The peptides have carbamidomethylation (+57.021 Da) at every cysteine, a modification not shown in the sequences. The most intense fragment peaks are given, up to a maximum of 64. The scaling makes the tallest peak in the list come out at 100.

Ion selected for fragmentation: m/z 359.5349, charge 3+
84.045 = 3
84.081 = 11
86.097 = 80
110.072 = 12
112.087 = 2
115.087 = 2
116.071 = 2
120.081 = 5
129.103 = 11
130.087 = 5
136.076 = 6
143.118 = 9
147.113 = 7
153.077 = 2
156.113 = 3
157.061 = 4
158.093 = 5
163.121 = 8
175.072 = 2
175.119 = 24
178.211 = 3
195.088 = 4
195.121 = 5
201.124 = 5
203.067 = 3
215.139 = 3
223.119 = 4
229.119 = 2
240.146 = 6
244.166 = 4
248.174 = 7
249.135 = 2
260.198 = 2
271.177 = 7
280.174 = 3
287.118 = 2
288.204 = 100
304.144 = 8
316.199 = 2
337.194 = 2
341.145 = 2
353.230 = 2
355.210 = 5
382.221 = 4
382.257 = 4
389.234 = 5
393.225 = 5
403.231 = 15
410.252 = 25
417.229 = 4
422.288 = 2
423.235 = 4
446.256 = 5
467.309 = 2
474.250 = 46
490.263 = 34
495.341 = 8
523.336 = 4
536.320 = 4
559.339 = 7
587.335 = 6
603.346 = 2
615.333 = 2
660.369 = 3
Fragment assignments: 175.12 [y1 +R] | 288.20 [y2 +I] | 403.23 [y3 +D] | 490.26 [y4 +S] | 603.35 [y5 +I] | 660.37 [y6 +G] | 304.14 [b2 +M[Oxidation]R] | 417.23 [b3 +I] | 474.25 [b4 +G] | 587.34 [b5 +I] | 158.09 [y1-NH3] | 271.18 [y2-NH3] | 240.15 [b2-CH4SO] | 287.12 [b2-NH3] | 353.23 [b3-CH4SO] | 410.25 [b4-CH4SO] | 229.12 [b4-NH3++] | 523.34 [b5-CH4SO] | 389.23 [a3] | 446.26 [a4] | 559.34 [a5] | 175.07 [int. SD-CO] | 201.12 [int. IS] | 203.07 [int. SD] | 86.10 [imm(L/I)] | 112.09 [imm(R-NH3)]
Call: M[Oxidation]RIGISDIR (confidence 99%)
Chemical formula: C44H81N15O14S; Mass error: +1.9 ppm; Backbone bonds with an ion: 7 of 8; Measured neutral mass: 1075.583 Da; Order taken from the database: M1-R2

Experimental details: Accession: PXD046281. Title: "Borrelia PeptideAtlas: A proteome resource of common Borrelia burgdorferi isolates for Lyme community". The analysed material came from Borreliella burgdorferi. Cultured spirochetes; membrane proteins enriched by surface biotinylation, total proteome fractionated by high pH reversed-phase chromatography; tryptic digests analysed by LC-MS/MS (Q Exactive and other instruments). The sample: run type: fraction series; strain: B31-5A4; extract: total proteome, high pH reversed-phase fractionation; fraction: fraction 3.